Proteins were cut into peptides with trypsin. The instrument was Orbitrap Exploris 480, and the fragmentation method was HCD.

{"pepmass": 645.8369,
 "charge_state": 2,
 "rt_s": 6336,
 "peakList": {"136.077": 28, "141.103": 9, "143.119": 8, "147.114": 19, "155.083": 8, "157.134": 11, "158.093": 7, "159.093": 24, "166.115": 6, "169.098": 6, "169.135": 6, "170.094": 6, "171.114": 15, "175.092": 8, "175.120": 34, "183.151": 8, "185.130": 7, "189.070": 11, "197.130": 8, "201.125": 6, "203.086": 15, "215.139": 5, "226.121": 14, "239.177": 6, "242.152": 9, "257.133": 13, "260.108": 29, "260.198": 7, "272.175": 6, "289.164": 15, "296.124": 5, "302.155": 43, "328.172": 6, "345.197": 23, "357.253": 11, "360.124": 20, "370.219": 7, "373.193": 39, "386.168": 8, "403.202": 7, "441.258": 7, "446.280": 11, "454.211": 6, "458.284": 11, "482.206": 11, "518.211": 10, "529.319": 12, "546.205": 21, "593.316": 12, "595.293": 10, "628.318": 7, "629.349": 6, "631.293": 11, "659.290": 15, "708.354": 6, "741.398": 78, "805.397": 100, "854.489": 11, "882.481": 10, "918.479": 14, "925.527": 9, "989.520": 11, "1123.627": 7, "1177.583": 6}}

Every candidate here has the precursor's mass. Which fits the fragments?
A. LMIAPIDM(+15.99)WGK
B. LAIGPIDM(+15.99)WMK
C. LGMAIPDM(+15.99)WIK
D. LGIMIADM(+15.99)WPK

C
Matched b and y ions per candidate: 2 for A, 3 for B, 12 for C and 3 for D.

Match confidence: confident, 99%
Labelled peaks: y1 = 147.114 | y2 = 260.198 | y3 = 446.280 | y4 = 593.316 | y6 = 805.397 | y6²⁺ = 403.202 | y7 = 918.479 | y8 = 989.520 | y10 = 1177.583 | b2 = 171.114 | b3 = 302.155 | b4 = 373.193 | y4-CH4SO = 529.319 | y6-CH4SO = 741.398 | y7-CH4SO = 854.489 | y8-CH4SO = 925.527 | a2 = 143.119 | a4 = 345.197 | int(GMA) = 260.108 | int(PDM(+15.99)) = 360.124 | int(PDM(+15.99)W) = 546.205 | int(PDM(+15.99)WI) = 659.290 | immonium W = 159.093